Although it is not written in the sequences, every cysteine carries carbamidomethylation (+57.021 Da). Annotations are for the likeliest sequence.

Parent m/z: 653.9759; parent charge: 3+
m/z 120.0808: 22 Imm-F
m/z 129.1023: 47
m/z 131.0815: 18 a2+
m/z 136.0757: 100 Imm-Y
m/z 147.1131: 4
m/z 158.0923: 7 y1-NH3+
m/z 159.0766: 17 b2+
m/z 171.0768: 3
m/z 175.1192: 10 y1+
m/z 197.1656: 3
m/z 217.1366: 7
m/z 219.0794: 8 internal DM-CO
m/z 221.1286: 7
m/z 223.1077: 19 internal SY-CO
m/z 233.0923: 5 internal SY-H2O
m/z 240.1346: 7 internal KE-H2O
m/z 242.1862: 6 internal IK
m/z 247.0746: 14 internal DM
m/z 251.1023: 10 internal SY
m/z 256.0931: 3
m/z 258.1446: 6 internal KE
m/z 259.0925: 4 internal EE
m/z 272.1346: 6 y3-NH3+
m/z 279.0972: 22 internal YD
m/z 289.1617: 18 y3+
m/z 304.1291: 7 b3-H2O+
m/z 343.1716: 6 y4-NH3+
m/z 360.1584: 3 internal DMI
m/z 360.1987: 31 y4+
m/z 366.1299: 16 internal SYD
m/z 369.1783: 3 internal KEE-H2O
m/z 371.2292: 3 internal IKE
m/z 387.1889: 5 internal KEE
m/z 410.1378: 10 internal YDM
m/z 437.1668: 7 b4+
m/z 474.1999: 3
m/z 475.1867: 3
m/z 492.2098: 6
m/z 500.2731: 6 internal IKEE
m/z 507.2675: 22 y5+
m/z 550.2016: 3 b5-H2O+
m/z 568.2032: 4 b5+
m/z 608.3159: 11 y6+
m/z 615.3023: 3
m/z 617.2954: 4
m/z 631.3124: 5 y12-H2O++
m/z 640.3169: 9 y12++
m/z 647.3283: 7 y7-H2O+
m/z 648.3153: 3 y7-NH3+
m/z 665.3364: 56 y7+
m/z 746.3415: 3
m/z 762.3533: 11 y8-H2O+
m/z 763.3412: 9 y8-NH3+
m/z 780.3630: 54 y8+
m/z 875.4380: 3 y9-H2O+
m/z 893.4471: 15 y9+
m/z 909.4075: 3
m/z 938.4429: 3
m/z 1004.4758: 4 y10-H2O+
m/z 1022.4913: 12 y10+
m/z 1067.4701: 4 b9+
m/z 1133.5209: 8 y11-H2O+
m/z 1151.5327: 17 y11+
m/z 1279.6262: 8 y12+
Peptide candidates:
#1 ASYDMIKEELN[Deamidated]GTFAGGR | 99%
Formula: C84H130N22O30S
Calculated mass: 1958.9044 Da
Backbone bonds with an ion: 14 of 17
Protein: Membrane lipoprotein TmpC, putative (TDE_1950, Q73LB5)

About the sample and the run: The sample originates from Treponema denticola ATCC 35405. The sample: strain: ATCC 35405. Digested with trypsin. Acquisition was done on Q Exactive.